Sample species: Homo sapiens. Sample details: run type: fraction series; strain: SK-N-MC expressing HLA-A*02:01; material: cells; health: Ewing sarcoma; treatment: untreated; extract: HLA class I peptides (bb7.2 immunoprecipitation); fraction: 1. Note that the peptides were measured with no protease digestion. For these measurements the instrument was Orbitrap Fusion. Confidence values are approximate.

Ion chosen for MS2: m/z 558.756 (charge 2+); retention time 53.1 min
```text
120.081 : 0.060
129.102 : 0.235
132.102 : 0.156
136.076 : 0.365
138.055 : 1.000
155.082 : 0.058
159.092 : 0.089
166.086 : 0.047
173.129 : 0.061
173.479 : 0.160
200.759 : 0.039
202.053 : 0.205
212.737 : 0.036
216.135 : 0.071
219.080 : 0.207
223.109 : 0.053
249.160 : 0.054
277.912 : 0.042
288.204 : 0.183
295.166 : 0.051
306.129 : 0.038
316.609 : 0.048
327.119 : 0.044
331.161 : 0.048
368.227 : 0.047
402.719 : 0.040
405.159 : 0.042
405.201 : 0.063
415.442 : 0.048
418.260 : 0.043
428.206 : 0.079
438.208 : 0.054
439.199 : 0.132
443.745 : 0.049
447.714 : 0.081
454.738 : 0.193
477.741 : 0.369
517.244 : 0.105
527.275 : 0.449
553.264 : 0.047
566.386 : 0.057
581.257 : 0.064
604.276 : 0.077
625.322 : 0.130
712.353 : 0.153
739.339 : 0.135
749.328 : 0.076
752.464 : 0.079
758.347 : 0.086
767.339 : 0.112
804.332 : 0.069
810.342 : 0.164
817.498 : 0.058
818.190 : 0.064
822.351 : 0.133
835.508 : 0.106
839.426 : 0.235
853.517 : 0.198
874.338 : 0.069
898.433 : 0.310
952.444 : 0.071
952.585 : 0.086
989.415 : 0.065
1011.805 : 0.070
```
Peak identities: 132.102 -> y1; 136.076 -> imm. Y; 155.082 -> b2-64; 159.092 -> imm. W; 219.080 -> b2; 295.166 -> y2; 331.161 -> SKD internal; 405.159 -> b3; 517.244 -> WSKD internal; 625.322 -> y5; 712.353 -> y6; 758.347 -> b7-64; 804.332 -> b7-18; 822.351 -> b7; 898.433 -> y7
Ranking:
* AM[+15.9949]WSKDSYL	0.99
PTMs: oxidation on M2; Elemental formula: C50H73N11O16S; Monoisotopic mass: 1115.4957 Da; Explained intensity: 25%; Bond coverage: 5 of 8; Source protein: U5 small nuclear ribonucleoprotein 200 kDa helicase (SNRNP200, O75643); Location: 1952-1960; Order taken from the database: A1-M2, K5-S7